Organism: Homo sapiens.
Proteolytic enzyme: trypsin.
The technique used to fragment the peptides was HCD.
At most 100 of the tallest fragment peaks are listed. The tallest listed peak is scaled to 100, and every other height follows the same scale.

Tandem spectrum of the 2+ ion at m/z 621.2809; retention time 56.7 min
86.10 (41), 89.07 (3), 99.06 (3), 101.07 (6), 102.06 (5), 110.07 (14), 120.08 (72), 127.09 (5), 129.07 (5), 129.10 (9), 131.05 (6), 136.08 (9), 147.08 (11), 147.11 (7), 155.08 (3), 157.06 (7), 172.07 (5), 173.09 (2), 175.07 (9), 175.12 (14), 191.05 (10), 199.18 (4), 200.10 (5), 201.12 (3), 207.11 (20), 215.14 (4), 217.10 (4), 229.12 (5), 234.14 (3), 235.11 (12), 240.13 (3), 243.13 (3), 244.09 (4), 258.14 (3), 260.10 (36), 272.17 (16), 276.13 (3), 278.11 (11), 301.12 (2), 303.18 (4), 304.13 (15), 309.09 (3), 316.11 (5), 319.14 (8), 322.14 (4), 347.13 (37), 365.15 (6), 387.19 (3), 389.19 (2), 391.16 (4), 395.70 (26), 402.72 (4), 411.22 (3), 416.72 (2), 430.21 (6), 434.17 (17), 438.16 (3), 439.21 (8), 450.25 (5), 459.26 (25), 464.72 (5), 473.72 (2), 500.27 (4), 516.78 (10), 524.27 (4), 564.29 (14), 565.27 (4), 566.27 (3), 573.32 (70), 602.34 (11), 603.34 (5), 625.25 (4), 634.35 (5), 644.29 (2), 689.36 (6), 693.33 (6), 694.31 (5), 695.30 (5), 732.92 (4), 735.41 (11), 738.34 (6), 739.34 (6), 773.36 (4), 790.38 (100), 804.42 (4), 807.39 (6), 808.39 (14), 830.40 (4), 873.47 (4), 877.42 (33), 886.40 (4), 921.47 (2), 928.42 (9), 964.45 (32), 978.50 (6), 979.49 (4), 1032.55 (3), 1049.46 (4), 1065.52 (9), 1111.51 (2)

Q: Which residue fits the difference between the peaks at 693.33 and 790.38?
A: The gap is 97.05, which matches proline (P), residue mass 97.05.

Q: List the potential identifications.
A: [+43.0058]-SFSSPENFQR
P(correct): 99%

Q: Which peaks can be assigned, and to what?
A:
101.07,imm. Q
102.06,imm. E
120.08,imm. F
131.05,b_1+
147.08,int. SS-CO
157.06,int. SS-H2O
175.07,int. SS
175.12,y_1+
207.11,int. FS-CO
217.10,int. FS-H2O
235.11,int. FS
244.09,int. EN
260.10,b_2-H2O+
276.13,int. FQ
278.11,b_2+
303.18,y_2+
304.13,int. FSS-H2O
322.14,int. FSS
347.13,b_3-H2O+
365.15,b_3+
391.16,int. ENF
395.70,y_6++
430.21,y_7-H2O++
434.17,b_4-H2O+
439.21,y_7++
450.25,y_3+
473.72,y_8-H2O++
564.29,y_4+
693.33,y_5+
773.36,y_6-NH3+
790.38,y_6+
877.42,y_7+
964.45,y_8+
1111.51,y_9+

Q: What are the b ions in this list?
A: b1, b2 and b3.